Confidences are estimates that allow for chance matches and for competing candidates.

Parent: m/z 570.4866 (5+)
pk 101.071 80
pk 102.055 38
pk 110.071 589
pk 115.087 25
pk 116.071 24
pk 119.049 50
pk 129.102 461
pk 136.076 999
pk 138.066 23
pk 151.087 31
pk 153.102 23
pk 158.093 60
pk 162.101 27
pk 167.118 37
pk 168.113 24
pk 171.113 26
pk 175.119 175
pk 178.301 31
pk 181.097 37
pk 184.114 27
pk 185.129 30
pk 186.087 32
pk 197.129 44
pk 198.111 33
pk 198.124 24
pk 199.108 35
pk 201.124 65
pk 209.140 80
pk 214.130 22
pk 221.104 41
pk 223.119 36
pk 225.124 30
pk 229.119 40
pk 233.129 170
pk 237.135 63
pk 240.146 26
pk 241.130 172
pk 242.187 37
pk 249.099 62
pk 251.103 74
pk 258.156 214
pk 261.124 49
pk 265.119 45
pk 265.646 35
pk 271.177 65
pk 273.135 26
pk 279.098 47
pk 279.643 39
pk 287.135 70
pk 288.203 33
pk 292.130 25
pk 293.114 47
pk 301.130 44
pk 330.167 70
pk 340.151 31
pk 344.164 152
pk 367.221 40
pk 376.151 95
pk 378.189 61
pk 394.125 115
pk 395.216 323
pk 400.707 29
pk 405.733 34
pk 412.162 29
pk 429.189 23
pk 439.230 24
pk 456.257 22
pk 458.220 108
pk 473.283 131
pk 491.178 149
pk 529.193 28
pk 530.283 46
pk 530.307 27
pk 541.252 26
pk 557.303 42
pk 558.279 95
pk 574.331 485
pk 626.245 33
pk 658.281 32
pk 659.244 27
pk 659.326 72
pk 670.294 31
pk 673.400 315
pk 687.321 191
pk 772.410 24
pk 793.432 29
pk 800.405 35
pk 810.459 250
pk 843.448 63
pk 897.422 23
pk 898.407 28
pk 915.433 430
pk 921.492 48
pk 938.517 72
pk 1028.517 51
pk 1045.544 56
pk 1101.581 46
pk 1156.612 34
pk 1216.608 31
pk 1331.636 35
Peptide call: TRHYELDLKTPYDDYQHVTGQLR
Confidence: almost certain, 99%
Formula: C126H190N36O40
Share of listed intensity explained: 83%
Backbone bonds with an ion: 18 of 22
Observed mass: 2847.397 Da
Stretches of unproven order: T1-R2, T10-Y12, G20-Q21
What each peak is:
m/z 175.12: y1
m/z 288.20: y2
m/z 473.28: y4
m/z 574.33: y5
m/z 673.40: y6
m/z 810.46: y7
m/z 405.73: y7++
m/z 938.52: y8
m/z 1101.58: y9
m/z 1216.61: y10
m/z 1331.64: y11
m/z 258.16: b2
m/z 395.22: b3
m/z 198.11: b3++
m/z 558.28: b4
m/z 279.64: b4++
m/z 687.32: b5
m/z 344.16: b5++
m/z 800.41: b6
m/z 400.71: b6++
m/z 915.43: b7
m/z 458.22: b7++
m/z 1028.52: b8
m/z 1156.61: b9
m/z 158.09: y1-NH3
m/z 271.18: y2-NH3
m/z 456.26: y4-NH3
m/z 557.30: y5-NH3
m/z 793.43: y7-NH3
m/z 921.49: y8-NH3
m/z 240.15: b2-H2O
m/z 241.13: b2-NH3
m/z 378.19: b3-NH3
m/z 541.25: b4-NH3
m/z 670.29: b5-NH3
m/z 897.42: b7-H2O
m/z 898.41: b7-NH3
m/z 367.22: a3
m/z 530.28: a4
m/z 659.33: a5
m/z 772.41: a6
m/z 171.11: int TP-CO
m/z 181.10: int TP-H2O
m/z 186.09: int GQ
m/z 199.11: int TP
m/z 201.12: int VT
m/z 209.14: int HV-CO
m/z 229.12: int LD
m/z 233.13: int PY-CO
m/z 237.14: int HV
m/z 242.19: int LK
m/z 251.10: int YD-CO
m/z 261.12: int PY
m/z 265.12: int YE-CO
m/z 273.14: int HY-CO
m/z 279.10: int YD
m/z 287.14: int TGQ
m/z 292.13: int YQ
m/z 293.11: int YE
m/z 301.13: int HY
m/z 376.15: int PYD
m/z 394.13: int YDD
m/z 429.19: int YQH
m/z 491.18: int PYDD
m/z 101.07: Imm-Q
m/z 102.06: Imm-E
m/z 110.07: Imm-H
m/z 136.08: Imm-Y

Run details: The origin of the sample is Scylla paramamosain. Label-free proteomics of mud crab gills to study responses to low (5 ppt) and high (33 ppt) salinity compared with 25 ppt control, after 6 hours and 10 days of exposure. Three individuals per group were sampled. Digestion: trypsin. Instrument: Orbitrap Fusion Lumos (fragmentation by HCD).